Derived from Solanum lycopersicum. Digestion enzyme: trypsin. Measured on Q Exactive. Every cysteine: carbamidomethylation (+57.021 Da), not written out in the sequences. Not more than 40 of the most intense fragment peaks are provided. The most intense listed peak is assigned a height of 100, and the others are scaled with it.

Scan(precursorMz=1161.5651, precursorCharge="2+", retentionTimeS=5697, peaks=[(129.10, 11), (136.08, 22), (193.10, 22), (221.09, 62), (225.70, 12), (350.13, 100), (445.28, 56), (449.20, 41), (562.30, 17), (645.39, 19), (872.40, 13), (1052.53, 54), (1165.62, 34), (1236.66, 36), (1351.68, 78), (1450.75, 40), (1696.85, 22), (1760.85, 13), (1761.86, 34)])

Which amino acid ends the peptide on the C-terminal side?
Lysine, K.

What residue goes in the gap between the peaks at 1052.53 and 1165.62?
The gap amounts to 113.09; the matching residue is leucine or isoleucine (L/I) at residue mass 113.08.

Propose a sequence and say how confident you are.
GYEVLYM(ox)VDAIDEYSIGQLK - 0.99

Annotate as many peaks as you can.
y4 (445.28), y6 (645.39), y9 (1052.53), y10 (1165.62), y11 (1236.66), y12 (1351.68), y13 (1450.75), y15 (1760.85), b2 (221.09), b3 (350.13), b4 (449.20), b5 (562.30), b7 (872.40), y1-H2O (129.10), y15-CH4SO (1696.85), a2 (193.10), imm. Y (136.08)